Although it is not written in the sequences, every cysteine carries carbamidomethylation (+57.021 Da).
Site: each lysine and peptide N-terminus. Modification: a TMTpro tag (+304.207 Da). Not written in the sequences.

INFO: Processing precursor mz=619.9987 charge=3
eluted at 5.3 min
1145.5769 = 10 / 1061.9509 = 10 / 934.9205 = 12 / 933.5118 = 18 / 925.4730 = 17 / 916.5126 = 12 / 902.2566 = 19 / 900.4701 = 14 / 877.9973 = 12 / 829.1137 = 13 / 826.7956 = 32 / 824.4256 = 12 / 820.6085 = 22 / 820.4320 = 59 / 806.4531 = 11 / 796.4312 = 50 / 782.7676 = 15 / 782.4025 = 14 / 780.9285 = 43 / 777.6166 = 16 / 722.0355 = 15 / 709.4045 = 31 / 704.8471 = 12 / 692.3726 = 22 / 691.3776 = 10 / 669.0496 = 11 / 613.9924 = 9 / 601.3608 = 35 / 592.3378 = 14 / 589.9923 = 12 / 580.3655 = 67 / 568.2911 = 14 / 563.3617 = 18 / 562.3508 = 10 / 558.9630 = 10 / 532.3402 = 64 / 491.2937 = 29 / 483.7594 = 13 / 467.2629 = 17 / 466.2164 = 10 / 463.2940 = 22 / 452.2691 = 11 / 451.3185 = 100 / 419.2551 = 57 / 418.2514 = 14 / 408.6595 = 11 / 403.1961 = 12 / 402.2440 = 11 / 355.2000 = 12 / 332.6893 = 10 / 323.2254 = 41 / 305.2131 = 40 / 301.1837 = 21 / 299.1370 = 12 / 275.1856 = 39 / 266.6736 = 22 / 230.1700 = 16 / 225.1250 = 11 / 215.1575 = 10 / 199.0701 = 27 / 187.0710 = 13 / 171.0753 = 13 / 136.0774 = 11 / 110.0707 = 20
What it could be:
1) NLCQLESEEK: firm
Elemental formula: C66[13C]14H134N16[15N]4O27S
Explained intensity: 40%
Cleavages seen: 9 of 9
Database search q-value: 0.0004
Source protein: Ubiquitin carboxyl-terminal hydrolase 40 (USP40, Q9NVE5)
Protein's organism: Homo sapiens
Neutral mass: 1856.974 Da
Annotated peaks: 305.2131 [whole tag]; 355.2000 [y3++]; 419.2551 [b1]; 451.3185 [y1]; 532.3402 [b2]; 562.3508 [y2-H2O]; 580.3655 [y2]; 613.9924 [precursor-H2O+++]; 692.3726 [b3]; 709.4045 [y3]; 796.4312 [y4]; 820.4320 [b4]; 925.4730 [y5]; 933.5118 [b5]

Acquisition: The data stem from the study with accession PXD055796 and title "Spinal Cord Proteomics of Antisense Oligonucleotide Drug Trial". Sample origin: Homo sapiens. Experimental condition: run type: fraction series; material: spinal cord tissue; extract: high-pH reversed-phase peptide fraction; fraction: 62. The protease used was trypsin. Setup: Orbitrap Astral, HCD.